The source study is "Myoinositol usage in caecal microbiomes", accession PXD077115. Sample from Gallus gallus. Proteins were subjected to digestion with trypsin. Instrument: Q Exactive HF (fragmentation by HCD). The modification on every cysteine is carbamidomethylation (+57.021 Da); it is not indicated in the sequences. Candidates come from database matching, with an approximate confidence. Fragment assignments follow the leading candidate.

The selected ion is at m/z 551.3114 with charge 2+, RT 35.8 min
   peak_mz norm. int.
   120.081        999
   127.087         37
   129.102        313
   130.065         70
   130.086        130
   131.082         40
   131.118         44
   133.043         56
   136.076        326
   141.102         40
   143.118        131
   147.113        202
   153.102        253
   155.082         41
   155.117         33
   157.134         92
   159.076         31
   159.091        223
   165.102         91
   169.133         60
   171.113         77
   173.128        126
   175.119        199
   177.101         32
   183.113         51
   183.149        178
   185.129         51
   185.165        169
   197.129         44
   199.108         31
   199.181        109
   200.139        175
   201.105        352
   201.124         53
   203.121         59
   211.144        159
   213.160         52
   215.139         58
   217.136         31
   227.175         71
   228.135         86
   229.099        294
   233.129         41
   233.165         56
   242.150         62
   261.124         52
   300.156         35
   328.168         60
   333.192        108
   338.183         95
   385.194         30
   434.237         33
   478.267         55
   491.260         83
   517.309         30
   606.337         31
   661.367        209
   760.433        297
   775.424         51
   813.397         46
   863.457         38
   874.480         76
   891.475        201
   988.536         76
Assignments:
147.11,y1 +K
333.19,y2 +W
434.24,y3 +T
491.26,y4 +G
661.37,y6 +GL
760.43,y7 +V
891.48,y8 +M
988.54,y9 +P
211.14,b2 +IP
129.10,y1-H2O
130.09,y1-NH3
183.15,a2
228.14,int(GLG)
328.17,int(PMV)
159.09,imm. W
Best candidate: IPMVGLGTWK (prob. 99%)
PTMs: none
Calculated mass: 1100.6052 Da
Precursor error: +2.7 ppm
Bond coverage: 8 of 9
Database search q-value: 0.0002